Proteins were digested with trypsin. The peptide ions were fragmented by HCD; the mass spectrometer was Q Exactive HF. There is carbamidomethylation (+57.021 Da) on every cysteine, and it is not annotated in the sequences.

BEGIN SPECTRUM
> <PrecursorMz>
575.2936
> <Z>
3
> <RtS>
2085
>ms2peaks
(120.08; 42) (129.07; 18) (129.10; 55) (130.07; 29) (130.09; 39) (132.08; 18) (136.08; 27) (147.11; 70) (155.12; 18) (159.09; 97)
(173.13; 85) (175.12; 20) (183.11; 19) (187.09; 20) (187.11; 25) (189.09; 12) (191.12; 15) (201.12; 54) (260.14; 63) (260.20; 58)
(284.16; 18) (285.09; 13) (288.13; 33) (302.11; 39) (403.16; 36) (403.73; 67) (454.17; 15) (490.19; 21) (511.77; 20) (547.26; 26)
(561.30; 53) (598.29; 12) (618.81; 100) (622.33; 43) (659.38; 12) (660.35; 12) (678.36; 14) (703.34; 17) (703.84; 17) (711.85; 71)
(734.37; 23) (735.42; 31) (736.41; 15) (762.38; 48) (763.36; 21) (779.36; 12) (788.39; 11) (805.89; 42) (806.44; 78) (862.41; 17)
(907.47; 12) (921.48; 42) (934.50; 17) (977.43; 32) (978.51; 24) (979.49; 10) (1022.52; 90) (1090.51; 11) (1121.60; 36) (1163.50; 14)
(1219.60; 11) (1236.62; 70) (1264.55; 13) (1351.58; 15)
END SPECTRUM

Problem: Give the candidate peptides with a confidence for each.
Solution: LSTWDVTDFRNEIK
Reliability: 99%
Competing matches: nothing close

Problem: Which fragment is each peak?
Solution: imm F (120.08), y1-H2O (129.10), y1-NH3 (130.09), y1 (147.11), imm W (159.09), a2 (173.13), b2-H2O (183.11), internal-ST (189.09), b2 (201.12), internal-TW-CO (260.14), y2 (260.20), b3-H2O (284.16), internal-TW (288.13), internal-WD (302.11), internal-TWD (403.16), y6(2+) (403.73), internal-STWD (490.19), y8(2+) (511.77), internal-FRNE (547.26), y9(2+) (561.30), y10(2+) (618.81), y5 (659.38), y11-NH3(2+) (703.34), y11-NH3(2+) iso1 (703.84), y11(2+) (711.85), y12(2+) (762.38), y13(2+) (805.89), y7 (921.48), y8 (1022.52), y9 (1121.60), y10-NH3 (1219.60), y10 (1236.62)

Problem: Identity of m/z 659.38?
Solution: Assignment for m/z 659.38: y5, i.e. the last 5 residues (RNEIK), charge 1+.

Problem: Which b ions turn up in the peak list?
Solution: b2.

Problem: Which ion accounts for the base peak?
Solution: m/z 618.81: y10(2+), the last 10 residues (DVTDFRNEIK), charge 2+.